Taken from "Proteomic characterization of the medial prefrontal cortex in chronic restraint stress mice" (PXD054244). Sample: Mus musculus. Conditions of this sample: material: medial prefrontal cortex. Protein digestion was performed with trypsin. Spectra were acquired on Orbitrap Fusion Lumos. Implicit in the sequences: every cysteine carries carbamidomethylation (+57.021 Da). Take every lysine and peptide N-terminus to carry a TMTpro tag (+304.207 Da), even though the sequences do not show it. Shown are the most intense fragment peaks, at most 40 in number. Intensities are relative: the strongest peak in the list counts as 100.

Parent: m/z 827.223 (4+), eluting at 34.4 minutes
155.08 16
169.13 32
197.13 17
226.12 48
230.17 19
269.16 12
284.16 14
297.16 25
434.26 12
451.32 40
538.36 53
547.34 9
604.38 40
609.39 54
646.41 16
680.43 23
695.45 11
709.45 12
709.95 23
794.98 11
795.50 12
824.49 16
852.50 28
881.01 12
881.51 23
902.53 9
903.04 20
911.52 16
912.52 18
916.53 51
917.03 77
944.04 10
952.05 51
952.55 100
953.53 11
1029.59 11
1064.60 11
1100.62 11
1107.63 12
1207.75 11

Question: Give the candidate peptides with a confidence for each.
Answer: ELVKEPLGNDGAAPGAAPVSGSAASK 99%

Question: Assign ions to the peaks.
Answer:
* 155.08 = PG internal
* 169.13 = PV-CO internal
* 197.13 = PV internal
* 226.12 = APG internal
* 284.16 = PVS internal
* 297.16 = GAAP internal
* 434.26 = b1+
* 451.32 = y1+
* 538.36 = y2+
* 547.34 = b2+
* 604.38 = b5++
* 609.39 = y3+
* 646.41 = b3+
* 680.43 = y4+
* 709.45 = b7++
* 794.98 = b9++
* 824.49 = y6+
* 852.50 = b10++
* 881.01 = b11++
* 881.51 = b11++ iso1
* 911.52 = y7+
* 912.52 = y7+ iso1
* 916.53 = b12++
* 917.03 = b12++ iso1
* 952.05 = b13++
* 952.55 = b13++ iso1
* 1064.60 = b16++
* 1107.63 = y9+
* 1207.75 = b5+

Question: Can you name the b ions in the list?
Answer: b1, b2, b3, b5, b7, b9, b10, b11, b12, b13 and b16.

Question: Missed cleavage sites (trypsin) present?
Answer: Cleavage did not occur after K4; the total is 1.